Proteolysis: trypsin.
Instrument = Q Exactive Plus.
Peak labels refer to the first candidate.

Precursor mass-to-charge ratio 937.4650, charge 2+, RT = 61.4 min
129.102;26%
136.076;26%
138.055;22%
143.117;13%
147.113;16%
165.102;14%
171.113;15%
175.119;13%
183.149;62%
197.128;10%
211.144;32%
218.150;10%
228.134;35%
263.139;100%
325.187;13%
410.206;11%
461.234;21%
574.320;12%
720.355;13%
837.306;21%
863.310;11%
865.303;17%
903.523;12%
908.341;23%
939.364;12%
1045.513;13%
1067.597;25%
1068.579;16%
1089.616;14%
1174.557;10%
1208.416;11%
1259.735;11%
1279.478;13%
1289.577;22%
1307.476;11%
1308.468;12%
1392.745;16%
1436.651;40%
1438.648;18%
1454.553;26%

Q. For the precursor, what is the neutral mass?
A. That works out to 1872.915 Da: (m/z − 1.00728) × 2.

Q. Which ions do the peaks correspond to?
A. y(1) at 147.11 | y(2) at 218.15 | y(4) at 461.23 | y(5) at 574.32 | y(9) at 1045.51 | y(10) at 1174.56 | y(11) at 1289.58 | y(12) at 1436.65 | b(2) at 228.13 | b(3) at 325.19 | y(1)-H2O at 129.10

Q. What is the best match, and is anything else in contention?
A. INPIFDENDELIENAK - confident